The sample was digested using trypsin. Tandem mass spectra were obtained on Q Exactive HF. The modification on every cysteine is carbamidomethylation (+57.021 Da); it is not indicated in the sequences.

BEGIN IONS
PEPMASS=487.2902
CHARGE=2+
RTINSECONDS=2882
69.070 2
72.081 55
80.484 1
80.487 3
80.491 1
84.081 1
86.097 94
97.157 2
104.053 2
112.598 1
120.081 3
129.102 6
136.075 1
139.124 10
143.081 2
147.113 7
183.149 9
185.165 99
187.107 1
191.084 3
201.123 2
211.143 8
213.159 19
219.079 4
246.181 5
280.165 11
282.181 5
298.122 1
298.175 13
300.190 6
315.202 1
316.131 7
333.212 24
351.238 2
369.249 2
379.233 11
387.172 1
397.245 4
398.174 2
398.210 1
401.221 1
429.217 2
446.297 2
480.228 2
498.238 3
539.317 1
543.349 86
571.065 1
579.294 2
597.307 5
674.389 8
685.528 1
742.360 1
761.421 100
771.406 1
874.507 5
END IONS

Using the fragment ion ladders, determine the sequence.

Given a precursor m/z of 487.2902 and a charge of 2+, the neutral mass equals 972.566 Da.

In the y series, reading runs from the C-terminus and begins at water plus a proton (19.018):
y1 147.113: +128.095 = K
y2 246.181: +99.068 = V
y3 333.212: +87.031 = S
y4 446.297: +113.085 = L/I
y5 543.349: +97.052 = P
y6 674.389: +131.040 = M
y7 761.421: +87.032 = S
y8 874.507: +113.086 = L/I
Between the last y ion and the whole peptide (MH+): 99.07 = V

b ladder (N-terminus first), start = proton (1.007):
b2 213.159: +212.152 = possibly L/I + V (order not shown)
b3 300.190: +87.031 = S

The matching sequence is VISMPISVK, which has a calculated mass of 972.568 Da. The steps do not tell L from I, so the letters chosen there are not shown by the ladders.

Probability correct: 0.99
Explained peaks:
761.421 → y7
185.165 → a2
86.097 → imm L/I
543.349 → y5
72.081 → imm V
333.212 → y3
213.159 → b2
298.175 → PIS internal
280.165 → PIS-H2O internal
183.149 → PI-CO internal
211.143 → PI internal
674.389 → y6
316.131 → SMP internal
147.113 → y1
129.102 → y1-H2O
300.190 → b3
282.181 → b3-H2O
874.507 → y8
246.181 → y2
397.245 → PISV internal
219.079 → SM internal
191.084 → SM-CO internal
446.297 → y4
104.053 → imm M
429.217 → ISMP internal
201.123 → IS internal
84.081 → imm K-NH3
298.122 → SMP-H2O internal
187.107 → SV internal
315.202 → y3-H2O